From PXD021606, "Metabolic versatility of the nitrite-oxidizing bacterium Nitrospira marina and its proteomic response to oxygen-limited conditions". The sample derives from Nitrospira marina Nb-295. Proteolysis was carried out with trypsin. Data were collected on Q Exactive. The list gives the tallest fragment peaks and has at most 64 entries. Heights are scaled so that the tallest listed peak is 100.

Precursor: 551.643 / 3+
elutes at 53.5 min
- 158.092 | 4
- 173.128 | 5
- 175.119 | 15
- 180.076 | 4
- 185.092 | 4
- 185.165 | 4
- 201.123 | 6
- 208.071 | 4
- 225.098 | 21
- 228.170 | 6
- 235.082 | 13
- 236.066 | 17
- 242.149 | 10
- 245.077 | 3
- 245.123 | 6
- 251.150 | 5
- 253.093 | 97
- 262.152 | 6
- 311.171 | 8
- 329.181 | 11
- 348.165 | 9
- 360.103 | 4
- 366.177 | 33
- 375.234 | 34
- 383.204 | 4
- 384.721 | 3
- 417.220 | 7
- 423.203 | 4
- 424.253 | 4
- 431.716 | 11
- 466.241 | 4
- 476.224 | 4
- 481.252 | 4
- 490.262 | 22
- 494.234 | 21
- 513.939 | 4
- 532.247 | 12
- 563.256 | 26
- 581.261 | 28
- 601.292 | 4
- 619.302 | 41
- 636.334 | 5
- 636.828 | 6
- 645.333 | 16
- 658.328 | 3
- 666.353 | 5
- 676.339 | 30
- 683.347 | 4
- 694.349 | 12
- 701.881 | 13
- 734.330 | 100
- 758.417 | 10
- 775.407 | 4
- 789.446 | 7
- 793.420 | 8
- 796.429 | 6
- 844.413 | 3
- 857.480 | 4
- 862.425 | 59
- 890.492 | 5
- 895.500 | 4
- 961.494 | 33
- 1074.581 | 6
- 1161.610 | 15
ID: KRPEDGIVLIDQNR
Confidence: 90%
PTMs: none; Chemical formula: C70H121N23O23; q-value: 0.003; Measured neutral mass: 1651.907 Da
Fragment ions: 645.333: y5 | 175.119: y1 | 532.247: y4 | 758.417: y6 | 417.220: y3 | 796.429: b7 | 636.334: y11++ | 895.500: b8 | 857.480: y7 | 158.092: y1-NH3 | 683.347: b6